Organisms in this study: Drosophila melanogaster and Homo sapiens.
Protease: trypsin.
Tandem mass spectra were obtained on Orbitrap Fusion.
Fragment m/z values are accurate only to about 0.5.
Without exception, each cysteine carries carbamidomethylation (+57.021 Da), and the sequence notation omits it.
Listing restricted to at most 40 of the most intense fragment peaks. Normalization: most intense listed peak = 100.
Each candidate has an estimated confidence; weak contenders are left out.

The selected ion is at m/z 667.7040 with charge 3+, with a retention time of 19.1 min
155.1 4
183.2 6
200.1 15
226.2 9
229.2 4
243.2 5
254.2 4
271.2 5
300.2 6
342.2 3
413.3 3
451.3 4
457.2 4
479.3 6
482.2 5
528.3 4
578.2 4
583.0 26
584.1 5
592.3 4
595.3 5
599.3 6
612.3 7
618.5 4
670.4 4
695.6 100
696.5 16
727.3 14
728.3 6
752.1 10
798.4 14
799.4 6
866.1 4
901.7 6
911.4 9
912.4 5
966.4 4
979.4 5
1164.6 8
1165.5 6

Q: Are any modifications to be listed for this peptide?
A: Modifications to report: none.

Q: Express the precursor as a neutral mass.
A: 2000.090 Da, where the mass equals 3 times (m/z − 1.00728).

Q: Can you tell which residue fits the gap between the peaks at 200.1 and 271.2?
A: The peaks are 71.1 apart, matching alanine (A) with residue mass 71.0.

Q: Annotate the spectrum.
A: 200.1: b2; 226.2: y2-H2O; 229.2: y4++; 243.2: a3; 254.2: b3-NH3; 271.2: b3; 300.2: y6++; 457.2: y4; 482.2: b5-NH3; 528.3: y5; 583.0: y13++; 595.3: b6-NH3; 599.3: y6; 612.3: b6; 618.5: y14++; 670.4: y7; 695.6: y16++; 727.3: y8; 752.1: y17++; 798.4: y9; 799.4: y9 iso1; 866.1: y19++; 901.7: y20++; 911.4: y10; 912.4: y10 iso1; 1164.6: y13; 1165.5: y13 iso1

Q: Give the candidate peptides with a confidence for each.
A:
- AQANNLPGAPGVIAGAAAGRPK [confident]